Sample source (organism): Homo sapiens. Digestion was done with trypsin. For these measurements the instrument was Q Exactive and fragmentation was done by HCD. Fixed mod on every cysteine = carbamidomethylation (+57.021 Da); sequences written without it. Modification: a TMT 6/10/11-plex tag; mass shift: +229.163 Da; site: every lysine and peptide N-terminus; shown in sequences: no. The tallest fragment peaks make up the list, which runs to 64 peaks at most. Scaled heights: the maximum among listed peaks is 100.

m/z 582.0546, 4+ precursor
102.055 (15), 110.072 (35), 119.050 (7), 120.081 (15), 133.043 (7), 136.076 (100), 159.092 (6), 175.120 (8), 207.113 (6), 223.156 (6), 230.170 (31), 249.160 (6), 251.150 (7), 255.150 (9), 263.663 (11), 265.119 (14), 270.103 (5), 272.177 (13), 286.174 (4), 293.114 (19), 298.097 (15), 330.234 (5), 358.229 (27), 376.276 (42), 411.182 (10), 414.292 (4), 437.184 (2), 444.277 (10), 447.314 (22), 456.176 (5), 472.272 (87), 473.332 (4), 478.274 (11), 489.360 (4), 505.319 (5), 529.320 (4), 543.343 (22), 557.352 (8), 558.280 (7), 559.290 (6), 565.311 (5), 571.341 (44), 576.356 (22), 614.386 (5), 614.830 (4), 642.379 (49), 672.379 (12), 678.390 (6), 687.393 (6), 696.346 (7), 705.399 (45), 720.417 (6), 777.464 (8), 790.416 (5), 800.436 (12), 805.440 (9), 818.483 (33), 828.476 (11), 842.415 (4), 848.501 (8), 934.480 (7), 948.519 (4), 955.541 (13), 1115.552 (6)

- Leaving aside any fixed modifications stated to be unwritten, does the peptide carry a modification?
  No, nothing to report.

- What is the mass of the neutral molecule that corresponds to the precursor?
  Take the m/z, subtract 1.00728, multiply what remains by 4, and you get 2324.189 Da.

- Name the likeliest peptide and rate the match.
  QNVAYEYLCHLEEAK
ID confidence: very high, 99%

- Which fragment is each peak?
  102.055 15 imm(E)
110.072 35 imm(H)
119.050 7 unknown
120.081 15 unknown
133.043 7 imm(C(cam))
136.076 100 imm(Y)
159.092 6 unknown
175.120 8 unknown
207.113 6 unknown
223.156 6 internal HL-CO
230.170 31 whole tag
249.160 6 unknown
251.150 7 internal HL
255.150 9 unknown
263.663 11 unknown
265.119 14 internal YE-CO
270.103 5 internal CH-CO
272.177 13 unknown
286.174 4 unknown
293.114 19 internal YE
298.097 15 internal CH
330.234 5 a1
358.229 27 b1
376.276 42 y1
411.182 10 internal LCH
414.292 4 unknown
437.184 2 internal YLC
444.277 10 a2
447.314 22 y2
456.176 5 internal YEY
472.272 87 b2
473.332 4 unknown
478.274 11 y6 2+
489.360 4 unknown
505.319 5 unknown
529.320 4 unknown
543.343 22 a3
557.352 8 unknown
558.280 7 unknown
559.290 6 unknown
565.311 5 unknown
571.341 44 b3
576.356 22 y3
614.386 5 a4
614.830 4 y8 2+
642.379 49 b4
672.379 12 unknown
678.390 6 unknown
687.393 6 y4-H2O
696.346 7 unknown
705.399 45 y4
720.417 6 unknown
777.464 8 unknown
790.416 5 unknown
800.436 12 unknown
805.440 9 b5
818.483 33 y5
828.476 11 unknown
842.415 4 y11 2+
848.501 8 unknown
934.480 7 b6
948.519 4 unknown
955.541 13 y6
1115.552 6 unknown